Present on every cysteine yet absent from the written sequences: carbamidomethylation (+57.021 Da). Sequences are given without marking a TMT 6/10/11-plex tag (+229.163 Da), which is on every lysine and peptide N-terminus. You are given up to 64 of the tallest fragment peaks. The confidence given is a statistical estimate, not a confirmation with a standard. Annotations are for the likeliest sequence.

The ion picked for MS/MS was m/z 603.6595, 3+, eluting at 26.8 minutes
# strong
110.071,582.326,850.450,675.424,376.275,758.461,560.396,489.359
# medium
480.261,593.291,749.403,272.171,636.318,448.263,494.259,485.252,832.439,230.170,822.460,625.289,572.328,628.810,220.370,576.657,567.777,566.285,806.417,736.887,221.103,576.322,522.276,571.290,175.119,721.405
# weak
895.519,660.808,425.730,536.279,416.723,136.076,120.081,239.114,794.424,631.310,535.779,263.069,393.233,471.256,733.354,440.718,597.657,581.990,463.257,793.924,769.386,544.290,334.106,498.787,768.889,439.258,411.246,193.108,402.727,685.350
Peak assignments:
mz,ion
376.275,y(1)
489.359,y(2)
560.396,y(3)
675.424,y(4)
822.460,y(5)
480.261,y(6)²⁺
393.233,b(1)
522.276,b(2)
636.318,b(3)
749.403,b(4)
850.450,b(5)
494.259,b(6)²⁺
567.777,b(7)²⁺
625.289,b(8)²⁺
660.808,b(9)²⁺
758.461,y(5)-CH4SO
402.727,y(5)-H2O²⁺
895.519,y(6)-CH4SO
448.263,y(6)-CH4SO²⁺
471.256,y(6)-H2O²⁺
832.439,b(5)-H2O
485.252,b(6)-H2O²⁺
721.405,a(4)
582.326,precursor-CH4SO³⁺
597.657,precursor-H2O³⁺
221.103,internal TH-H2O
239.114,internal TH
263.069,internal M[Oxidation]D
334.106,internal M[Oxidation]DA
110.071,immonium H
136.076,immonium Y
230.170,tag ion
Plausible peptides:
1. YENLTHM[Oxidation]DALK 99%
Monoisotopic mass: 1807.9544 Da
Intensity explained: 78%
Taxon: Oceanidesulfovibrio marinus
Precursor neutral mass: 1807.957 Da

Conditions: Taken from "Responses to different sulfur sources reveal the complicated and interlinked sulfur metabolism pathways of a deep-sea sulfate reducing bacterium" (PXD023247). Sample source (organism): Oceanidesulfovibrio marinus. Recorded for this sample: run type: fraction series; strain: CS1; material: cells. The proteins had been digested by trypsin. The instrument in this experiment was Q Exactive Plus; ions were fragmented by HCD.